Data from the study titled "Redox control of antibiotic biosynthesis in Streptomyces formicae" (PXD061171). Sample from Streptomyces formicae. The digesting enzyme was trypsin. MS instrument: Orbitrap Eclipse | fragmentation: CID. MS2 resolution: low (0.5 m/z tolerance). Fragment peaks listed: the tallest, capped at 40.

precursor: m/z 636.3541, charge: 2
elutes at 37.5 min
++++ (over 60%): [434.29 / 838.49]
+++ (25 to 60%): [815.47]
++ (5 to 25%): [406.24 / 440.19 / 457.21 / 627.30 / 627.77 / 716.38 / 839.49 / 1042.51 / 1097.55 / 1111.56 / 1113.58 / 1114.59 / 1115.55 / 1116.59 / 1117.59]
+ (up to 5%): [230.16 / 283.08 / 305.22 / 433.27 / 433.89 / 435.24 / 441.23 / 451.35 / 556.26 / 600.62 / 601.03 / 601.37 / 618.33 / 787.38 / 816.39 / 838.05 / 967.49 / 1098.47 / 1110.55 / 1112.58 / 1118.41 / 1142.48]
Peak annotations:
m/z 457.21: y4
m/z 556.26: y5 +V
m/z 838.49: y9
m/z 434.29: b1 +[TMTpro]-E
m/z 716.38: b5
m/z 815.47: b6 +V
m/z 1097.55: b9 +PGQ
m/z 440.19: y4-NH3
m/z 406.24: a1
m/z 435.24: b1 iso1
m/z 441.23: y4-NH3 iso1
m/z 816.39: b6 iso1
m/z 839.49: y9 iso1
m/z 1098.47: b9 iso1
Candidate: [TMTpro]-EPGGAVPGQR, 0.99
Modified residues: a TMTpro tag on the N-terminus; Molecular formula: C48[13C]7H91N15[15N]2O17; Backbone bonds with an ion: 4 of 9; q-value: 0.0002; Source protein: Phospholipid/glycerol acyltransferase (KY5_4534, A0A291QD54); Position in protein: 62-71; Species: Streptomyces formicae; Precursor neutral mass: 1270.694 Da; Residues whose order the peaks leave open: P2-A5, P7-Q9